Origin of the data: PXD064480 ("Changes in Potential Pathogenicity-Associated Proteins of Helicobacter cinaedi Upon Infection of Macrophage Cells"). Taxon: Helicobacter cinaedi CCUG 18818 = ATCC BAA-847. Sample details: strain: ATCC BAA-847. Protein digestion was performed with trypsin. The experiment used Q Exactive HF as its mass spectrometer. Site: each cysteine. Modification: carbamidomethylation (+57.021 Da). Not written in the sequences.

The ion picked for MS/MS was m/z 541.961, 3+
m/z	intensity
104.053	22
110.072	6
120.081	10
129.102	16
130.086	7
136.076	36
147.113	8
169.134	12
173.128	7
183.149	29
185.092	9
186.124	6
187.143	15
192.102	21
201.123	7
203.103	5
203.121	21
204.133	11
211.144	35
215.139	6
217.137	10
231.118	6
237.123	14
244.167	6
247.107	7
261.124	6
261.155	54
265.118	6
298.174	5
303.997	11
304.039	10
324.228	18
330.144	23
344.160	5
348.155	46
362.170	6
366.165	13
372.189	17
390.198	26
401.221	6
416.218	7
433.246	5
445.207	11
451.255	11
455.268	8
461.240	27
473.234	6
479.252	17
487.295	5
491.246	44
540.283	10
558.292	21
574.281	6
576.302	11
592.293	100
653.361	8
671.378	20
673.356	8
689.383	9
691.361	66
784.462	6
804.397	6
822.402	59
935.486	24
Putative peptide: YTTIPIIMVTTEGGK
Probability correct: 0.99
Bonds covered: 13 of 14
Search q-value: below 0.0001
Protein match: Chemotaxis protein CheY (cheY, A0AAI8MKZ0)
Residues: 74-88
Species: Helicobacter cinaedi
Observed mass: 1622.861 Da
Stretches of unproven order: Y1-T2
Annotation: 147.113 -> y1, 204.133 -> y2, 261.155 -> y3, 390.198 -> y4, 491.246 -> y5, 592.293 -> y6, 691.361 -> y7, 822.402 -> y8, 935.486 -> y9, 265.118 -> b2, 366.165 -> b3, 479.252 -> b4, 576.302 -> b5, 689.383 -> b6, 129.102 -> y1-H2O, 130.086 -> y1-NH3, 186.124 -> y2-H2O, 372.189 -> y4-H2O, 473.234 -> y5-H2O, 574.281 -> y6-H2O, 673.356 -> y7-H2O, 804.397 -> y8-H2O, 247.107 -> b2-H2O, 348.155 -> b3-H2O, 461.240 -> b4-H2O, 558.292 -> b5-H2O, 671.378 -> b6-H2O, 784.462 -> b7-H2O, 237.123 -> a2, 451.255 -> a4, 173.128 -> int VT-CO, 183.149 -> int IP-CO, 185.092 -> int TT-H2O, 187.143 -> int TI-CO, 201.123 -> int VT, 203.103 -> int TT, 203.121 -> int MV-CO, 211.144 -> int IP, 215.139 -> int TI, 231.118 -> int MV, 324.228 -> int IPI, 455.268 -> int PIIM, 104.053 -> imm M, 136.076 -> imm Y